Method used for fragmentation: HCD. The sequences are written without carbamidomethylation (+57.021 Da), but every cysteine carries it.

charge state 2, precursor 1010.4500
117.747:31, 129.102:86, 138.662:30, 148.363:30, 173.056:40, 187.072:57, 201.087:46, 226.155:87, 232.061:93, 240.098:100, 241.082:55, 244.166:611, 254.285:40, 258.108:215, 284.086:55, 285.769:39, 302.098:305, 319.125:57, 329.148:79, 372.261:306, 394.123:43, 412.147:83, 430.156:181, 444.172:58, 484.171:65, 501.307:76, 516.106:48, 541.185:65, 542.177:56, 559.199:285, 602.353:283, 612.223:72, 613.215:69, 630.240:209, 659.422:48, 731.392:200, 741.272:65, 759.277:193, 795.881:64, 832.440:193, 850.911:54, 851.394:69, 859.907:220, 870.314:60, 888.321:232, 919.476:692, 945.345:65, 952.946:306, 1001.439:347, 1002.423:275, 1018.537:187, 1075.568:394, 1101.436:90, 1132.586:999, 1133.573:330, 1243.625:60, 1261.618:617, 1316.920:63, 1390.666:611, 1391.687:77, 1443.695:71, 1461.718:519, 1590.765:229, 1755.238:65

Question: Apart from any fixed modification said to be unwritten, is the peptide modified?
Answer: No modifications to list.

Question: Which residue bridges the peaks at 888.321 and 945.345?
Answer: Gap: 57.024 | Match: glycine (G) | Residue mass: 57.021

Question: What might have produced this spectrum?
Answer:
  DGEQEAEEGGVSTETEKPK - 99%

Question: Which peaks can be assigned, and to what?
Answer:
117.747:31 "unassigned", 129.102:86 "y1-H2O", 138.662:30 "unassigned", 148.363:30 "unassigned", 173.056:40 "b2", 187.072:57 "internal-GE", 201.087:46 "internal-EA", 226.155:87 "y2-H2O", 232.061:93 "unassigned", 240.098:100 "internal-EQ-H2O", 241.082:55 "unassigned", 244.166:611 "y2", 254.285:40 "unassigned", 258.108:215 "internal-EQ", 284.086:55 "b3-H2O", 285.769:39 "unassigned", 302.098:305 "b3", 319.125:57 "unassigned", 329.148:79 "internal-QEA", 372.261:306 "y3", 394.123:43 "unassigned", 412.147:83 "b4-H2O", 430.156:181 "b4", 444.172:58 "internal-GEQE", 484.171:65 "unassigned", 501.307:76 "y4", 516.106:48 "unassigned", 541.185:65 "b5-H2O", 542.177:56 "b5-NH3", 559.199:285 "b5", 602.353:283 "y5", 612.223:72 "b6-H2O", 613.215:69 "b6-NH3", 630.240:209 "b6", 659.422:48 "unassigned", 731.392:200 "y6", 741.272:65 "b7-H2O", 759.277:193 "b7", 795.881:64 "y15++", 832.440:193 "y7", 850.911:54 "y16-H2O++", 851.394:69 "y16-NH3++", 859.907:220 "y16++", 870.314:60 "b8-H2O", 888.321:232 "b8", 919.476:692 "y8", 945.345:65 "b9", 952.946:306 "y18++", 1001.439:347 "prec-H2O++", 1002.423:275 "unassigned", 1018.537:187 "y9", 1075.568:394 "y10", 1101.436:90 "b11", 1132.586:999 "y11", 1133.573:330 "unassigned", 1243.625:60 "y12-H2O", 1261.618:617 "y12", 1316.920:63 "unassigned", 1390.666:611 "y13", 1391.687:77 "unassigned", 1443.695:71 "y14-H2O", 1461.718:519 "y14", 1590.765:229 "y15", 1755.238:65 "unassigned"

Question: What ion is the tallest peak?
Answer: m/z 1132.586 is identified as y11, representing the last 11 residues (GGVSTETEKPK), charge 1+.

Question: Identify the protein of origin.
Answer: WW domain-binding protein 4 (WBP4, O75554), residues 230 to 248.

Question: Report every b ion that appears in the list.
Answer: b2, b3, b4, b5, b6, b7, b8, b9 and b11.

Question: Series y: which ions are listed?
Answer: y2, y3, y4, y5, y6, y7, y8, y9, y10, y11, y12, y13, y14, y15, y16 and y18.